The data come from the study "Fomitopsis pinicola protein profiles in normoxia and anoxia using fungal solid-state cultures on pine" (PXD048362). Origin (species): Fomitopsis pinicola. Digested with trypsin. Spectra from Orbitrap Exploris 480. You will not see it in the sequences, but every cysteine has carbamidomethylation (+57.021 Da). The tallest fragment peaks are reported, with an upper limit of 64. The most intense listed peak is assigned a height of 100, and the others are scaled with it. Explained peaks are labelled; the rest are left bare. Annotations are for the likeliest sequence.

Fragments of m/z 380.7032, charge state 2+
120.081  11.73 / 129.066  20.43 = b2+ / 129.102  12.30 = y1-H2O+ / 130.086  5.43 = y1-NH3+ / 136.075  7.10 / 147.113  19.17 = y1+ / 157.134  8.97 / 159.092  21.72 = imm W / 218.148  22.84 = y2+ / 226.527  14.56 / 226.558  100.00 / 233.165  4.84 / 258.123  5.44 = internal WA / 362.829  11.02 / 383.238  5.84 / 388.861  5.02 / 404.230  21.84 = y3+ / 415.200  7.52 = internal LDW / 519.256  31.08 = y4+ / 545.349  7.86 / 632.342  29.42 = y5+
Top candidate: GALDWAK (prob. 99%)
Elemental formula: C35H53N9O10
Monoisotopic mass: 759.3915 Da
Matched intensity: 53%
Cleavages seen: 5 of 6
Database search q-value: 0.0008
Measured neutral mass: 759.392 Da
Stretches of unproven order: G1-A2